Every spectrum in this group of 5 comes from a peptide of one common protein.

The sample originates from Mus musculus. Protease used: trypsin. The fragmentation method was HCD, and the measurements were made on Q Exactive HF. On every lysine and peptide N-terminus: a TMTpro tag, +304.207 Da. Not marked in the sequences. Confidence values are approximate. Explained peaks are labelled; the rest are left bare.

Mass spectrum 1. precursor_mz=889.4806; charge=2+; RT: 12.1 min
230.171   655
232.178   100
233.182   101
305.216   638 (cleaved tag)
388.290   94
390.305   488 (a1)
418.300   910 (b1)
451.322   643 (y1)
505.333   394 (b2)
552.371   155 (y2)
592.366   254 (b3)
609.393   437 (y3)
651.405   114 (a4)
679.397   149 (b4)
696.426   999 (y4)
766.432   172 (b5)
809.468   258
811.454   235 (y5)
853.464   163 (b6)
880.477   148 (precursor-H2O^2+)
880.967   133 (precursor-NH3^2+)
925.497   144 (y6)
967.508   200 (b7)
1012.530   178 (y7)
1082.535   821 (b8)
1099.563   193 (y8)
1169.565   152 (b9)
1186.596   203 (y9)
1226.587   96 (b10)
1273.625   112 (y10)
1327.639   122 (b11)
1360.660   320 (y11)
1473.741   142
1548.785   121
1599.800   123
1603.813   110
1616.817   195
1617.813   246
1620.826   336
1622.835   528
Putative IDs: {"LSSSSSNDSGTK": "99%"}

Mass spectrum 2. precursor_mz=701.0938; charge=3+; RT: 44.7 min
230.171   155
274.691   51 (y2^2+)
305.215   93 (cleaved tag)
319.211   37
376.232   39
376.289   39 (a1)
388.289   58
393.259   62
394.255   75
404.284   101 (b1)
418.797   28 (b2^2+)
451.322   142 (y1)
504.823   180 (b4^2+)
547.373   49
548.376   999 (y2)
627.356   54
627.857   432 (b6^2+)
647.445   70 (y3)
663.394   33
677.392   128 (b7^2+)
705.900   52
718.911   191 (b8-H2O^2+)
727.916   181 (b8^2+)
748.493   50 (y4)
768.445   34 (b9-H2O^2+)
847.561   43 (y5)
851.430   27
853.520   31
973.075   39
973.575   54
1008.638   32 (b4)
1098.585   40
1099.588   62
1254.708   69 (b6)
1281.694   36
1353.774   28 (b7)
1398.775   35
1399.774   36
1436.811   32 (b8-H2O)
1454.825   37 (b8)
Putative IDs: {"VKGDMDVTVPK": "99%"}

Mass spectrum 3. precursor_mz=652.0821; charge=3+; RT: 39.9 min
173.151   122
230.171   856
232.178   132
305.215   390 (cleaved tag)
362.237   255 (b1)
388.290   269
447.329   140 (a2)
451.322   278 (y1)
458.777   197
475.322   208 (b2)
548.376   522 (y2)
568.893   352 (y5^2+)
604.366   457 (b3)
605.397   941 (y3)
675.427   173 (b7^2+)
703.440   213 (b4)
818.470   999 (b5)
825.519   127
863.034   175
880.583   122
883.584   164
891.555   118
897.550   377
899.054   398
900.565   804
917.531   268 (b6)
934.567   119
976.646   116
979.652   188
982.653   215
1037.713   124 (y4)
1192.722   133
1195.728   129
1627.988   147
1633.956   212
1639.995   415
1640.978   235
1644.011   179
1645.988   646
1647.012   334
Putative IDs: {"GLEVDVKGPK": "99%"}

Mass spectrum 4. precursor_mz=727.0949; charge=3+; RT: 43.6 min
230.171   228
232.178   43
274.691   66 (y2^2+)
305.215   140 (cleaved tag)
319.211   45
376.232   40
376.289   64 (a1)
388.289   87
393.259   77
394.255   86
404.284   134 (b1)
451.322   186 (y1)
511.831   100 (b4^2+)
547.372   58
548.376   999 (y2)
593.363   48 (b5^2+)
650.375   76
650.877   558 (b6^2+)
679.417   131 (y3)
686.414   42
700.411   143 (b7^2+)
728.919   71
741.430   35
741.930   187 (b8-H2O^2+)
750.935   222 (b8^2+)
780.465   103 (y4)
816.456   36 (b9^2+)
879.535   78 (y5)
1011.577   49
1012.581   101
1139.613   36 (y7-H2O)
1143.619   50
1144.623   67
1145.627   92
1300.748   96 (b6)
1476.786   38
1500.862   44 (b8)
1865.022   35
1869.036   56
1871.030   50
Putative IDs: {"VKGEYDVTMPK": "99%"}

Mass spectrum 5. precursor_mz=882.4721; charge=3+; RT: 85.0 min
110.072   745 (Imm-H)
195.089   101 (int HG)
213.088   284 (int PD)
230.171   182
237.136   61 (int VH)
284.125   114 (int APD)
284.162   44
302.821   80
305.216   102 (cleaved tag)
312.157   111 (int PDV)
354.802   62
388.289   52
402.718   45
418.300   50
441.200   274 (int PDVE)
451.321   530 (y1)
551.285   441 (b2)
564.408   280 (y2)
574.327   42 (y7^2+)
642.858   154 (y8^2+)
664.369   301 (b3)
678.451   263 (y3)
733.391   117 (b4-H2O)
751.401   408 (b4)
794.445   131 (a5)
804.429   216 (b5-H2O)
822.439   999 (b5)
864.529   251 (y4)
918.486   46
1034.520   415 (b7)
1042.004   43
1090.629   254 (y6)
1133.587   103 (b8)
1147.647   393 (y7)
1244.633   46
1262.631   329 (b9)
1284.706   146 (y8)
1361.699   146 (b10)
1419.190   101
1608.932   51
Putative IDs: {"MDISAPDVEVHGPEWNLK": "99%"}

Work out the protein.
AHNAK nucleoprotein (Ahnak, E9Q616).